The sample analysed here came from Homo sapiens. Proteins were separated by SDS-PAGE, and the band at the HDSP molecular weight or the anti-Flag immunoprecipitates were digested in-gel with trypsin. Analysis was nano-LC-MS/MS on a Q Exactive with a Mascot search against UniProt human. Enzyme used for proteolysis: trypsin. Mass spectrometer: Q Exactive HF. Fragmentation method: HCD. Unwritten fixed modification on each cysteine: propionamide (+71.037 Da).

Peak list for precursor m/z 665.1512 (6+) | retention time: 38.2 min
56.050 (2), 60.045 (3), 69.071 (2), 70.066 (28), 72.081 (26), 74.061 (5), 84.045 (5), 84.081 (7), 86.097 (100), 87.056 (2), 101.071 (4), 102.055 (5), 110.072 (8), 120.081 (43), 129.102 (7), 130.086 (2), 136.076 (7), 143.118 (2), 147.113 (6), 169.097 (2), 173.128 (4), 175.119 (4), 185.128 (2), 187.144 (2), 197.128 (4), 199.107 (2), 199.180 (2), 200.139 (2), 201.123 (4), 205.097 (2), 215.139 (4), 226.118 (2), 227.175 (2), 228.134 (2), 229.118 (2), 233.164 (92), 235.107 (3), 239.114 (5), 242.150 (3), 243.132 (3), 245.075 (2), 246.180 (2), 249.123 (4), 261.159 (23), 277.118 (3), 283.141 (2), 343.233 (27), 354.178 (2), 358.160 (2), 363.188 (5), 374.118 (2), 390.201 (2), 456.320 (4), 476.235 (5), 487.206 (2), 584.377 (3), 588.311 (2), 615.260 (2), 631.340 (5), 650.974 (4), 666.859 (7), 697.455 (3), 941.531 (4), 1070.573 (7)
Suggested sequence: THSDSKPYGPM[Oxidation]SVGLDFSLPGM[Oxidation]EHVYGIPEHADNLR
Est. probability: 60%
Neutral mass: 3984.864 Da
Identified fragments: 86.10 -> Imm-L/I, 120.08 -> Imm-F, 70.07 -> Imm-P, 72.08 -> Imm-V, 110.07 -> Imm-H, 84.08 -> Imm-K-NH3, 136.08 -> Imm-Y, 239.11 -> b2, 102.06 -> Imm-E, 84.05 -> Imm-E-H2O, 74.06 -> a1, 363.19 -> y6++, 476.24 -> y8++, 650.97 -> y17+++, 173.13 -> SL-CO internal, 175.12 -> y1, 201.12 -> SL internal, 60.05 -> Imm-S, 235.11 -> FS internal, 87.06 -> Imm-N, 228.13 -> NL internal, 200.14 -> NL-CO internal, 588.31 -> y5, 229.12 -> LD internal
Further peaks fit a co-eluting peptide: FIEDELQIPVK (2+, m/z 665.87): 147.11 -> y1, 246.18 -> y2, 261.16 -> b2, 343.23 -> y3, 390.20 -> b3, 456.32 -> y4, 584.38 -> y5, 697.46 -> y6, 941.53 -> y8, 1070.57 -> y9